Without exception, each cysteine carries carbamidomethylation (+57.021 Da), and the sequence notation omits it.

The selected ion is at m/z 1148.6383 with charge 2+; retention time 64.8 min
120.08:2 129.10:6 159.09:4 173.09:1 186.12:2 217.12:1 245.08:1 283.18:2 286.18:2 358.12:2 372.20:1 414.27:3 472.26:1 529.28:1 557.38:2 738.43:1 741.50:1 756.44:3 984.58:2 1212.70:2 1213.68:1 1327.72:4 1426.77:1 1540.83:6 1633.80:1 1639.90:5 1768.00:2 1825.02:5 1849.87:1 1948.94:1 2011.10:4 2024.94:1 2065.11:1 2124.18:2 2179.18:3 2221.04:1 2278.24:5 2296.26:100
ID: TALWGKVNVDEVGGEALGRLLV
How sure: almost certain
Monoisotopic mass: 2295.2587 Da
Share of listed intensity explained: 83%
Cleavages seen: 13 of 21
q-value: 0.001
Precursor neutral mass: 2295.262 Da
Residues the ladder does not order: T1-A2, E11-V12, G13-E15, A16-L17, G18-L21
Interpreted peaks: 159.09 [W immonium], 173.09 [b2], 286.18 [b3], 372.20 [int. WGK], 472.26 [b4], 529.28 [b5], 557.38 [y5], 738.43 [b7-H2O], 741.50 [y7], 756.44 [b7], 984.58 [y10], 1212.70 [y12], 1327.72 [y13], 1426.77 [y14], 1540.83 [y15], 1639.90 [y16], 1768.00 [y17], 1825.02 [y18], 2011.10 [y19], 2124.18 [y20], 2179.18 [b21], 2296.26 [prec]

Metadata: Biological source: Homo sapiens. The spectra come from peptides that were not subjected to protease digestion. The data come from Q Exactive.